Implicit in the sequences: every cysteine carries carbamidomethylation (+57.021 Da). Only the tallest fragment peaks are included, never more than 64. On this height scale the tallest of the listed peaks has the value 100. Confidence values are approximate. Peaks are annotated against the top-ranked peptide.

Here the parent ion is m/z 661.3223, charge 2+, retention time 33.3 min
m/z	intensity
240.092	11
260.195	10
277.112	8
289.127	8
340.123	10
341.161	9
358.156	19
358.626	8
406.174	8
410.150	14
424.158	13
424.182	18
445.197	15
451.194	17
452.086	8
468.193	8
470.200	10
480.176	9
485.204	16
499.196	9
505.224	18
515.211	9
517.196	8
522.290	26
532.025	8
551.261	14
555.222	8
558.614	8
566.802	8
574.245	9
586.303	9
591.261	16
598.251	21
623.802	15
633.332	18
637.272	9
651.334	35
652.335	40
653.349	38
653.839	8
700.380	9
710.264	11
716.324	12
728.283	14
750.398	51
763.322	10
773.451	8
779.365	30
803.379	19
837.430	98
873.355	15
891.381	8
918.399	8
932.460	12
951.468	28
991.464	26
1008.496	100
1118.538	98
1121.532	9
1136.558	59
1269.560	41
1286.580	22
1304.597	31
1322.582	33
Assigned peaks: 522.290 y4 | 651.334 y5 +E | 750.398 y6 +V | 837.430 y7 +S | 951.468 y8 +N | 1008.496 y9 +G | 1136.558 y10 +Q | 485.204 b5 | 633.332 y5-H2O | 991.464 y9-NH3 | 1118.538 y10-H2O | 623.802 y11-H2O 2+ | 555.222 b6-NH3 | 505.224 VEEF internal
Proposed peptide: GQQGNSVEEFVK
Estimated confidence: 99%
Modifications: none
Theoretical neutral mass: 1320.6310 Da
Precursor mass error: -0.7 ppm
Matched intensity: 46%
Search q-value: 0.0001
Measured neutral mass: 1320.630 Da
Order taken from the database: G1-Q2, E9-K12

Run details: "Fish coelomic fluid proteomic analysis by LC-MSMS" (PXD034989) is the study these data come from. The protease used was trypsin. Recorded on timsTOF Pro.